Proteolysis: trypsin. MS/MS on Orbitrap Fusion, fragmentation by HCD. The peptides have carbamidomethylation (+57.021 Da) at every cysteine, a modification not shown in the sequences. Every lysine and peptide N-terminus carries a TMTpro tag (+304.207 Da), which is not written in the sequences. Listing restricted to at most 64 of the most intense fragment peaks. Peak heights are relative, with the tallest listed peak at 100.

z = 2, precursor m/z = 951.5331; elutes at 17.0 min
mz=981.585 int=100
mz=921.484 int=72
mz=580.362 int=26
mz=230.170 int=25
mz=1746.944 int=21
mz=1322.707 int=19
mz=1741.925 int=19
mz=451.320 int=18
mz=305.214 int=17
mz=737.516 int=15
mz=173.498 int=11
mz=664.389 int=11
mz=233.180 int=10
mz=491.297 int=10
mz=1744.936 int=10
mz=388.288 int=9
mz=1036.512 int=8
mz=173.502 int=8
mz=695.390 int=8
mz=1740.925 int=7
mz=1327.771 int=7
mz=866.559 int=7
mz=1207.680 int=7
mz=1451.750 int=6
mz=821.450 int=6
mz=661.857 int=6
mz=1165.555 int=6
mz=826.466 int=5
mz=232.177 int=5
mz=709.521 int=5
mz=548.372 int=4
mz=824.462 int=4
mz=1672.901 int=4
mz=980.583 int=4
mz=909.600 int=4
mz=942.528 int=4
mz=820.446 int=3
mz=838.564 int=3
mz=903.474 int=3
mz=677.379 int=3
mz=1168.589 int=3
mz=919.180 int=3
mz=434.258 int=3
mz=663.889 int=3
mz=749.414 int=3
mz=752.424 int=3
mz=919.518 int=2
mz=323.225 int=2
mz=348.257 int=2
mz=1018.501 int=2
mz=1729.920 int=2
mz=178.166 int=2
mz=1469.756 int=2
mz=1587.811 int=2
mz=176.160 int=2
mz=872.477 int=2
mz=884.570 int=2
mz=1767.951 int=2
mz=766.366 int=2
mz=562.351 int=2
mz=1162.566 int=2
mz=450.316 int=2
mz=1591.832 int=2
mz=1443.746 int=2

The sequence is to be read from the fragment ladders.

The precursor is at m/z 951.5331, its charge is 2+, and its neutral mass is 1901.052 Da.

Beginning at water plus a proton (19.018), read the y ions from the C-terminus:
y1 451.320: +432.302 = K(+304.21)
y2 580.362: +129.042 = E
y3 695.390: +115.028 = D
y5 921.484: +226.094 = perhaps E + P (order unknown)
y6 1036.512: +115.028 = D
y7 1165.555: +129.043 = E
From the end of the y ladder to the whole peptide (MH+): 736.50 = K(+304.21) with the terminal +304.21

b ions, from the N-terminus, starting at a proton (1.007):
b1 737.516: +736.509 = K(+304.21) with the terminal +304.21
b2 866.559: +129.043 = E
b3 981.585: +115.026 = D
b5 1207.680: +226.095 = perhaps E + P (order unknown)
b6 1322.707: +115.027 = D
b7 1451.750: +129.043 = E
From the final b ion to the whole peptide (MH+ minus water): 432.30 = K(+304.21)

That gives KED[226.095 Da]DEK; these steps do not settle the rest.

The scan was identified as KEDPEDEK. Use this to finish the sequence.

226.095 = PE (calculated 226.095)
Whole peptide: calculated 1901.056 Da, measured 1901.052.

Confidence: confident
Fragment ions: {"y_1": 451.320, "y_2": 580.362, "y_3": 695.390, "y_5": 921.484, "y_6": 1036.512, "y_7": 1165.555, "b_1": 737.516, "b_2": 866.559, "b_3": 981.585, "b_5": 1207.680, "b_6": 1322.707, "b_6²⁺": 661.857, "b_7": 1451.750, "y_2-H2O": 562.351, "y_3-H2O": 677.379, "y_5-H2O": 903.474, "y_6-H2O": 1018.501, "a_1": 709.521, "a_2": 838.564, "p-H2O²⁺": 942.528, "cleaved tag": 305.214}